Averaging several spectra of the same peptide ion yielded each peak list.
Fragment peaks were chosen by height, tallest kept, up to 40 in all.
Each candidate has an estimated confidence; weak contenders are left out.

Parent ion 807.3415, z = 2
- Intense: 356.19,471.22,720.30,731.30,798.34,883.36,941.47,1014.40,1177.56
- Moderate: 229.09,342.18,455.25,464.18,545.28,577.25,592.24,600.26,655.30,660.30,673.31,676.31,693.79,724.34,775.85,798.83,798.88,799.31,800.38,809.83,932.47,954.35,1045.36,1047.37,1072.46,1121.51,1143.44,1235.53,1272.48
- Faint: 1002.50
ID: PMIEEMYQQEC[Carbamidomethyl]R, 99%
Modifications: carbamidomethylation on C11 | Bonds covered: 8 of 11
Peaks accounted for:
mz,ion
464.18,y(3)
592.24,y(4)
720.30,y(5)
883.36,y(6)
1014.40,y(7)
1143.44,y(8)
1272.48,y(9)
229.09,b(2)
342.18,b(3)
471.22,b(4)
600.26,b(5)
731.30,b(6)
798.83,precursor-17^2

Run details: Sample from Zea mays. Fragmentation method: CID.